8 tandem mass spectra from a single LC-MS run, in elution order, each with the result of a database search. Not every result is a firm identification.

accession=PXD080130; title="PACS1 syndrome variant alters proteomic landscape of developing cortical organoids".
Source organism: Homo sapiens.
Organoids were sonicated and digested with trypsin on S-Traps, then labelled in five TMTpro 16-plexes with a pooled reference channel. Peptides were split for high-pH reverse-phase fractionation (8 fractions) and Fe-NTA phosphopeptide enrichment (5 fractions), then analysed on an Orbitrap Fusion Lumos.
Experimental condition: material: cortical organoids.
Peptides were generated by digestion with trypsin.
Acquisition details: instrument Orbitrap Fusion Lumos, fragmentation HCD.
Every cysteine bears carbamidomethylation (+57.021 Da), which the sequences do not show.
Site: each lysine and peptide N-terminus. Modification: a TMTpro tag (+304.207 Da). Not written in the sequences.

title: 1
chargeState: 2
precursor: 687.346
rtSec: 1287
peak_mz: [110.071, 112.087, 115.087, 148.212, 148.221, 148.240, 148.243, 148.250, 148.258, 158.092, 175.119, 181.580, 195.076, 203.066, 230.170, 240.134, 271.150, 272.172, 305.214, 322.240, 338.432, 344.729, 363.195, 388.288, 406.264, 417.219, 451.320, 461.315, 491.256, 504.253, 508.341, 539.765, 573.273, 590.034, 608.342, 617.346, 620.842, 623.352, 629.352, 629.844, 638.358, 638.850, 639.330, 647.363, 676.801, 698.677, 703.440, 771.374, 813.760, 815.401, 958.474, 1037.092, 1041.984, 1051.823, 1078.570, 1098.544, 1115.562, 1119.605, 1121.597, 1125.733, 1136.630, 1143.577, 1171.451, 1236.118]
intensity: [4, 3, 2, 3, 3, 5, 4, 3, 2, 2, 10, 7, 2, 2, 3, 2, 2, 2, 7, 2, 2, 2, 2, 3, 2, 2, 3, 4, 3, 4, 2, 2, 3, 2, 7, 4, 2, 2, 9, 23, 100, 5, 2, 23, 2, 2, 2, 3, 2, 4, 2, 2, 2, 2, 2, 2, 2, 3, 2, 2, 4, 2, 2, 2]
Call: RLES(ph)SGAGGR, probable
Intensity explained: 44% | Bonds covered: 5 of 9 | Neutral mass: 1372.677 Da
Assigned peaks:
112.087  immonium R-NH3
158.092  y(1)-NH3
175.119  y(1)
271.150  y(3)-H2O
305.214  tag ion
417.219  y(5)
461.315  b(1)
504.253  y(6)
573.273  y(7)-H3PO4
638.358  parent-H3PO4(2+)
703.440  b(3)
815.401  y(9)-H3PO4

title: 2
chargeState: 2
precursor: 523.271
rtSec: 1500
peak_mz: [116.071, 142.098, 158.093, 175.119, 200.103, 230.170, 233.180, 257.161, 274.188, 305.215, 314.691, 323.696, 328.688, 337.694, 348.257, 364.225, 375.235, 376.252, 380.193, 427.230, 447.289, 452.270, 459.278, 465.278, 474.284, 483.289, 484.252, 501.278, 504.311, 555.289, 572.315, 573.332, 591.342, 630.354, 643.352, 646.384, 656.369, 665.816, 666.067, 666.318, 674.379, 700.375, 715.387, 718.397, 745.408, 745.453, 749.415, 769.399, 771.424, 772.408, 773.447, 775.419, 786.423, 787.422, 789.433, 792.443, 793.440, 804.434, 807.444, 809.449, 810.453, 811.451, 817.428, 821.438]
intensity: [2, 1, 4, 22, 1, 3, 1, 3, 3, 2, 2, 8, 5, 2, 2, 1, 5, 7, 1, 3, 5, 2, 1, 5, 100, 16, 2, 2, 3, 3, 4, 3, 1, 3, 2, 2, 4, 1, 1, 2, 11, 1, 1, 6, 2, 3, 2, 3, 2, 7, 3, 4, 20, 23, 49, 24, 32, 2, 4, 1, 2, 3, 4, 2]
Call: AAGS(ph)TVR, probable; or AAGST(ph)VR, unlikely
Intensity explained: 40% | Bonds covered: 6 of 6 | Neutral mass: 1044.527 Da
Assigned peaks for the first candidate:
158.093  y(1)-NH3
175.119  y(1)
257.161  y(2)-NH3
274.188  y(2)
305.215  tag ion
348.257  a(1)
375.235  y(3)
376.252  b(1)
447.289  b(2)
474.284  parent-H3PO4(2+)
501.278  y(5)-H3PO4
504.311  b(3)
572.315  y(6)-H3PO4
573.332  b(4)-H3PO4
674.379  b(5)-H3PO4
773.447  b(6)-H3PO4

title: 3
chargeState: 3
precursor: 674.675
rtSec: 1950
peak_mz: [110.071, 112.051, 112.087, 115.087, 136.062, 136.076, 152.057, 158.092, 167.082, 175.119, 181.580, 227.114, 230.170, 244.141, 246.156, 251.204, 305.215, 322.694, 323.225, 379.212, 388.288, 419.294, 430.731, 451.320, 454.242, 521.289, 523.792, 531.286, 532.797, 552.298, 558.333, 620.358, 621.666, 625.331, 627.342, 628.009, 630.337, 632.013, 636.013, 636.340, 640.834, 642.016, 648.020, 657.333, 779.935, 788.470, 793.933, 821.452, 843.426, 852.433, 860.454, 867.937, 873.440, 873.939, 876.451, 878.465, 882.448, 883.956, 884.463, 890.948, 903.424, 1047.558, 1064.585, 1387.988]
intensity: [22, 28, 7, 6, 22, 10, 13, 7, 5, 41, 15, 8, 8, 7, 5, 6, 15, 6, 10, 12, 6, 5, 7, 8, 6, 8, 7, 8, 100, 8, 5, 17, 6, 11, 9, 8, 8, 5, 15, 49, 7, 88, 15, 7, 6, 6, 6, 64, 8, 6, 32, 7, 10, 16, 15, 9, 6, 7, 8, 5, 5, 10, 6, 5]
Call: RNS(ph)TDSRPVSVTYR, probable
Intensity explained: 49% | Bonds covered: 5 of 13 | Neutral mass: 2021.003 Da
Assigned peaks:
112.087  immonium R-NH3
136.076  immonium Y
158.092  y(1)-NH3
175.119  y(1)
244.141  SR internal
305.215  tag ion
322.694  b(3)-H3PO4(2+)
430.731  b(5)-H3PO4(2+)
523.792  y(9)-H2O(2+)
532.797  y(9)(2+)
552.298  b(7)-H3PO4(2+)
558.333  b(2)-NH3
625.331  y(5)
640.834  y(11)(2+)
642.016  parent-H3PO4(3+)
793.933  b(12)-H3PO4(2+)
821.452  y(7)
860.454  b(5)-H3PO4
1047.558  y(9)-NH3
1064.585  y(9)

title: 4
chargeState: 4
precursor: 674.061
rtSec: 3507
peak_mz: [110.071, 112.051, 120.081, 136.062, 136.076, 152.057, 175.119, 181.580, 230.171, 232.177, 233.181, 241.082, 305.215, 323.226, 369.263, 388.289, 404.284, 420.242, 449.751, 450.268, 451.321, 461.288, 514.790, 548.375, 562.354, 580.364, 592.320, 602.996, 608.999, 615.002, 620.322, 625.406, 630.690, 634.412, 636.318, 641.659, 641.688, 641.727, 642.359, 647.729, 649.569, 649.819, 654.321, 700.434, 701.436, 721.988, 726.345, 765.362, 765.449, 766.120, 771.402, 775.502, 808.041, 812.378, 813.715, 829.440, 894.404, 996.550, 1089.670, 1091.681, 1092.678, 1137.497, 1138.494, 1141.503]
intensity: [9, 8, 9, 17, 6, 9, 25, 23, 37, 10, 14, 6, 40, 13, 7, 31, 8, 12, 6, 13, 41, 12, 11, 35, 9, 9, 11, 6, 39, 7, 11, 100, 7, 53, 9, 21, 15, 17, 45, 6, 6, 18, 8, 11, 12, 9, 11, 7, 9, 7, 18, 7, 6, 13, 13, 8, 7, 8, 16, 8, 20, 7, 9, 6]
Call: DSEEEFGS(ph)ERDEYREK, probable
Intensity explained: 20% | Bonds covered: 8 of 15 | Neutral mass: 2692.215 Da
Assigned peaks:
120.081  immonium F
136.076  immonium Y
305.215  tag ion
420.242  b(1)
450.268  y(4)(2+)
451.321  y(1)
514.790  y(5)(2+)
562.354  y(2)-H2O
580.364  y(2)
636.318  b(3)
649.569  parent-H3PO4(4+)
649.819  parent-H3PO4(4+) iso1
765.362  b(4)
894.404  b(5)
1137.497  y(15)(2+)

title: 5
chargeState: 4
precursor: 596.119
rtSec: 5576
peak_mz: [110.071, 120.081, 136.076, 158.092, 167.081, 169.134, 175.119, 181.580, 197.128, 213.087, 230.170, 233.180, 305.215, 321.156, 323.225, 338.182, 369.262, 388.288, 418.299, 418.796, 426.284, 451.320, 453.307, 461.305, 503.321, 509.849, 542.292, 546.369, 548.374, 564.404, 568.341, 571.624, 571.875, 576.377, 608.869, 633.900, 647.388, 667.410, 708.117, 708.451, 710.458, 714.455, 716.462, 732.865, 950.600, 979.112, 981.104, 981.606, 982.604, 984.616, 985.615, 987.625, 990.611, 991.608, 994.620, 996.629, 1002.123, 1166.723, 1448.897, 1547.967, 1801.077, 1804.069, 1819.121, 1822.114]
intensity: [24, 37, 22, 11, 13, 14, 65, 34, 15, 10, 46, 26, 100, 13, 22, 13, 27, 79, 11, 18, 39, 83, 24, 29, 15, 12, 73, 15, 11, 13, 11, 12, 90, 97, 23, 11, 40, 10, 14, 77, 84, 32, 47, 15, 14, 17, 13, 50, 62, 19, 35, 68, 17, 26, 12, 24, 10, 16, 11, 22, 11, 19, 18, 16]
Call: KVS(ph)IVSKPVLYR, probable
Intensity explained: 19% | Bonds covered: 6 of 11 | Neutral mass: 2380.447 Da
Assigned peaks:
136.076  immonium Y
158.092  y(1)-NH3
175.119  y(1)
305.215  tag ion
321.156  y(2)-NH3
338.182  y(2)
369.262  b(1)(2+)
418.796  b(2)(2+)
453.307  b(3)-H3PO4(2+)
509.849  b(4)-H3PO4(2+)
571.624  parent-H3PO4(4+)
647.388  y(5)
1166.723  y(7)

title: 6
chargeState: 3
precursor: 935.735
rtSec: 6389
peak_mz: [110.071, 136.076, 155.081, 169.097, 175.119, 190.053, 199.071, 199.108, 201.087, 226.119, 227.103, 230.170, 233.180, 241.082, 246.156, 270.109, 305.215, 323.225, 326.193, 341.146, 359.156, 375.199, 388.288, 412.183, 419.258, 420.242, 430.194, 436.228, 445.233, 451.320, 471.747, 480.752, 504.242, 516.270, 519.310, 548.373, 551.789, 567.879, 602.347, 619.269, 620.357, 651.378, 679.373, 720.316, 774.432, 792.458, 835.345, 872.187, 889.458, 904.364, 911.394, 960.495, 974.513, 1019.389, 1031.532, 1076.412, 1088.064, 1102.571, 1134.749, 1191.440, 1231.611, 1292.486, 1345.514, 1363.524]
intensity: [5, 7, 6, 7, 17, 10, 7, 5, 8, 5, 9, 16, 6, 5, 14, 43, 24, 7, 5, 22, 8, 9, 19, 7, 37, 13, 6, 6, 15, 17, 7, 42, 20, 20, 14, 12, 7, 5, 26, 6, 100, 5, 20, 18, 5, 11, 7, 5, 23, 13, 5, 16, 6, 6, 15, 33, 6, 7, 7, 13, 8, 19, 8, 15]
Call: DVTPGDAAAELATDGDS(ph)DTDEEAR, confident
Intensity explained: 59% | Bonds covered: 16 of 23 | Neutral mass: 2804.183 Da
Assigned peaks:
155.081  PG internal
175.119  y(1)
199.108  TP internal
201.087  AE internal
246.156  y(2)
270.109  PGD internal
305.215  tag ion
341.146  PGDA internal
375.199  y(3)
412.183  PGDAA internal
420.242  b(1)
504.242  y(4)
519.310  b(2)
602.347  b(3)-H2O
619.269  y(5)
620.357  b(3)
720.316  y(6)
774.432  b(5)
835.345  y(7)
889.458  b(6)
904.364  y(8)-H3PO4
960.495  b(7)
1019.389  y(9)-H3PO4
1031.532  b(8)
1076.412  y(10)-H3PO4
1102.571  b(9)
1191.440  y(11)-H3PO4
1231.611  b(10)
1292.486  y(12)-H3PO4
1363.524  y(13)-H3PO4

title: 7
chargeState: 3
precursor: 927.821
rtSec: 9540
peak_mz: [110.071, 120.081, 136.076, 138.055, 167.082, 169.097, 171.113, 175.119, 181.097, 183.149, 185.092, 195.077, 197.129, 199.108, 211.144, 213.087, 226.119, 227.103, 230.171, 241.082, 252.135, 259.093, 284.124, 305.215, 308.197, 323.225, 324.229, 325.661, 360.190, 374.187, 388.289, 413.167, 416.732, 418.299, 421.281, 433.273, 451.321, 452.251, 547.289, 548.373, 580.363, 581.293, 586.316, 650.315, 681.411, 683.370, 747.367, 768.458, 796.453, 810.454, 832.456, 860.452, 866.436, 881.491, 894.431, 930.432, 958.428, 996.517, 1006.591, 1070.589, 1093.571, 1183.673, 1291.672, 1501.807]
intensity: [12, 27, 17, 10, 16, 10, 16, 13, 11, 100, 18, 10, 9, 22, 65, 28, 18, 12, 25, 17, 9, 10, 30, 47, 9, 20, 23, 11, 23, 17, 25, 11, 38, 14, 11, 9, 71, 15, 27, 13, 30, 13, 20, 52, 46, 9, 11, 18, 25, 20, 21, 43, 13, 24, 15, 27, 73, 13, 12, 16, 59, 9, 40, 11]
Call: EPVCSALNSAILET(ph)HNLPK, unlikely; or EPVCS(ph)ALNSAILETHNLPK, unlikely
Neutral mass: 2780.441 Da
Assigned peaks for the first candidate:
110.071  immonium H
305.215  tag ion
451.321  y(1)
547.289  y(6)(2+)
548.373  y(2)
996.517  y(15)(2+)
1093.571  y(6)
1501.807  y(10)-H2O

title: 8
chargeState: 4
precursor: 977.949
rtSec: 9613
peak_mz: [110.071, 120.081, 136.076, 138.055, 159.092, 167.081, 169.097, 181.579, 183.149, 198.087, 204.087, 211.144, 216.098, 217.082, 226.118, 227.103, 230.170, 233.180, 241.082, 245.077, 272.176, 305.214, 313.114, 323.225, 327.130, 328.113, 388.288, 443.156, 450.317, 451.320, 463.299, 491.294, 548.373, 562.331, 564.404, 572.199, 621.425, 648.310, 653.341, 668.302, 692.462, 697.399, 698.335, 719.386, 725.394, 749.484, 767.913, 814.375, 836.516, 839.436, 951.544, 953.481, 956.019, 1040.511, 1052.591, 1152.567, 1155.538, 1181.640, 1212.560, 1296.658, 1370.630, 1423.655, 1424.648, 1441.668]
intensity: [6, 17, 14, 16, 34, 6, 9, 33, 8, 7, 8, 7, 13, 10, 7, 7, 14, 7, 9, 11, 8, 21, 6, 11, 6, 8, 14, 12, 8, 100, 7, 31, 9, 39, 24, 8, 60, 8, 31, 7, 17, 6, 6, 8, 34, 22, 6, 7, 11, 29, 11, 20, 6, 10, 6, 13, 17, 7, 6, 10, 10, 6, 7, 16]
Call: WAYNNSDGGTAWISQES(ph)FDVDETDSGAGLK, possible; or WAYNNSDGGTAWIS(ph)QESFDVDETDSGAGLK, possible
Neutral mass: 3907.767 Da
Assigned peaks for the first candidate:
120.081  immonium F
136.076  immonium Y
159.092  immonium W
198.087  SQ-H2O internal
216.098  SQ internal
217.082  TD internal
245.077  DE internal
305.214  tag ion
451.320  y(1)
463.299  a(1)
491.294  b(1)
562.331  b(2)
564.404  y(2)
621.425  y(3)
692.462  y(4)
697.399  a(3)
725.394  b(3)
749.484  y(5)
836.516  y(6)
839.436  b(4)
951.544  y(7)
953.481  b(5)
1040.511  b(6)
1052.591  y(8)
1155.538  b(7)
1181.640  y(9)
1212.560  b(8)
1296.658  y(10)
1370.630  b(10)
1423.655  b(11)-H2O
1424.648  b(11)-NH3
1441.668  b(11)